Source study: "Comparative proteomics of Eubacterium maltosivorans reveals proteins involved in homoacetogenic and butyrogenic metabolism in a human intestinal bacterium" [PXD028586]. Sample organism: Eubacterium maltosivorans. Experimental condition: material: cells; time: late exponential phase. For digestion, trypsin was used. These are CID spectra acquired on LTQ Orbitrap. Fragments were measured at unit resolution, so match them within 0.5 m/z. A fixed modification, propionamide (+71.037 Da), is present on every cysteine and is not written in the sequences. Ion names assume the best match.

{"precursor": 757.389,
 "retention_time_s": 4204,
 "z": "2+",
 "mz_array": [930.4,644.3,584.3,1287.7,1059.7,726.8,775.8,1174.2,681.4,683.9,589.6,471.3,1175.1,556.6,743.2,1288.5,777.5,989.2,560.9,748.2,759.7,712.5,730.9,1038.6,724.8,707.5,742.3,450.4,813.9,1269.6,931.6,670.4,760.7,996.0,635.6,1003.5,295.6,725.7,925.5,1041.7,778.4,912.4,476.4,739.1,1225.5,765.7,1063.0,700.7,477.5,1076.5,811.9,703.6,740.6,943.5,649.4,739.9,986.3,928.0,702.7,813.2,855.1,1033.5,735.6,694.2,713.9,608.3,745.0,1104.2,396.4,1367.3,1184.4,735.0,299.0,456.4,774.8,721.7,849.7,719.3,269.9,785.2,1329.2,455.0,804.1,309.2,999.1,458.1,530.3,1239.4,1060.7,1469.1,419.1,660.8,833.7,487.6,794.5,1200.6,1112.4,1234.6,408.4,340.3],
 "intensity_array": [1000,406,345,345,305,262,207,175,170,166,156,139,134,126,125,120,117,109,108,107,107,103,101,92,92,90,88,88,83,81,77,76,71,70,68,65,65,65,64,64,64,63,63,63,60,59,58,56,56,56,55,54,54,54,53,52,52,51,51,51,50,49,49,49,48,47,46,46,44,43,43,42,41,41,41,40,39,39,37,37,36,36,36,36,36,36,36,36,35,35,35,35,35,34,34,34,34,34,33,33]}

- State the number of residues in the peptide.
  14 residues in total.

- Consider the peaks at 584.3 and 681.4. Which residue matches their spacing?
  Here the gap is 97.1, a match for proline (P) with its residue mass of 97.1.

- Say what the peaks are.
  y4	419.1
y5	476.4
y6	589.6
y9	930.4
y10	1059.7
y12	1287.7
y12^2+	644.3
b3	340.3
b5	584.3
b6	681.4
b8	925.5
b9	1038.6
y9-H2O	912.4
y12-H2O	1269.6
a5	556.6
y9 M+1	931.6
y10 M+1	1060.7
y12 M+1	1288.5

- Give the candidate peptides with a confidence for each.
  ILLDEPEDLGGTNK
ID confidence: very strong, 99%

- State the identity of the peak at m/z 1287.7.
  The peak at m/z 1287.7 comes from y12, that is, the last 12 residues (LDEPEDLGGTNK), charge 1+.

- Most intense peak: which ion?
  m/z 930.4: y9, the last 9 residues (PEDLGGTNK), charge 1+.

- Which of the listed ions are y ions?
  y4, y5, y6, y9, y10 and y12.